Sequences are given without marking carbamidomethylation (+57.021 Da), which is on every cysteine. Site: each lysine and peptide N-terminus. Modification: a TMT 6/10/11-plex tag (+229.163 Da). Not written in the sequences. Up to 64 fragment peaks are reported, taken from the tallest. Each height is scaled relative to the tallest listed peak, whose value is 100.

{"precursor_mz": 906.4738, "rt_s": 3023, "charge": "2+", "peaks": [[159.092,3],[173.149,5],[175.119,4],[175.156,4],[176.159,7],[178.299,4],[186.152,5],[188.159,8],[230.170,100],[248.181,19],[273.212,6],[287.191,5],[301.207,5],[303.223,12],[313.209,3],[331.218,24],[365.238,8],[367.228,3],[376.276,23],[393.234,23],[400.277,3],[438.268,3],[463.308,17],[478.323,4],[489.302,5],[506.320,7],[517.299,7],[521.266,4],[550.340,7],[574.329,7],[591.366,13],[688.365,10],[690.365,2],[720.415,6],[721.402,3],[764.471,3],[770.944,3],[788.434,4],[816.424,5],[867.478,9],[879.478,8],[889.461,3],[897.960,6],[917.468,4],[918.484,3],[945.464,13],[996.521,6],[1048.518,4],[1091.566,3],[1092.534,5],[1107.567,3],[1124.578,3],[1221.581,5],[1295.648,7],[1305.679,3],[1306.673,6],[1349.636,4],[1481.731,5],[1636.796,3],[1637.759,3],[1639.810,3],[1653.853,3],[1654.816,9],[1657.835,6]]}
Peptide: TWGNQEFEQSK
How sure: 0.99
PTMs: only the fixed ones
Molecular formula: C75[13C]8H124N18[15N]2O25
Precursor error: +4.1 ppm
Bonds covered: 9 of 10
Species: Mus musculus
Residues whose order the peaks leave open: G3-N4
Interpreted peaks:
159.092	W immonium
230.170	tag ion
303.223	a1
331.218	b1
376.276	y1
463.308	y2
489.302	a2
517.299	b2
591.366	y3
688.365	b4
720.415	y4
816.424	b5
867.478	y5
897.960	precursor-NH3^2
917.468	a6
945.464	b6
996.521	y6
1092.534	b7
1107.567	y7-NH3
1124.578	y7
1221.581	b8
1295.648	y9
1349.636	b9
1481.731	y10

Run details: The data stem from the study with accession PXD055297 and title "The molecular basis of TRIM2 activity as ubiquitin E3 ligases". The study's record names Homo sapiens and Mus musculus. The peptides result from digestion with trypsin. Precursor fragmentation: HCD.